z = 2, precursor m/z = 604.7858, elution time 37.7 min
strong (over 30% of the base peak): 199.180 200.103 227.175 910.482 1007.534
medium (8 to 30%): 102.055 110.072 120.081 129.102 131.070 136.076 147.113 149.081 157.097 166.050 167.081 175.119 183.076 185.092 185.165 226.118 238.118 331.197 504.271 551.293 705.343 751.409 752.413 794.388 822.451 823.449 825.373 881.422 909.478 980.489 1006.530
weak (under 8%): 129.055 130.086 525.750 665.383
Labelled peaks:
  147.113 y1
  331.197 y3
  825.373 y7
  525.750 y9^2
  129.102 y1-18
  130.086 y1-17
  238.118 b3-18
  102.055 Imm-E
  120.081 Imm-F
Assignment: ASPQSEFMPSK
Estimated confidence: strong
Modified residues: none; Monoisotopic mass: 1207.5543 Da; Error: +2.3 ppm; Share of listed intensity explained: 16%; Bond coverage: 4 of 10; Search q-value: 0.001; Taxon: Homo sapiens; Residues the ladder does not order: A1-S2, P3-Q4, S5-M8, P9-S10

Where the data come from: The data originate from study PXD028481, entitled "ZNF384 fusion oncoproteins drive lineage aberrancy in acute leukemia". Organism: Homo sapiens. Cleavage enzyme: trypsin. Instrument = Q Exactive; fragmentation = HCD.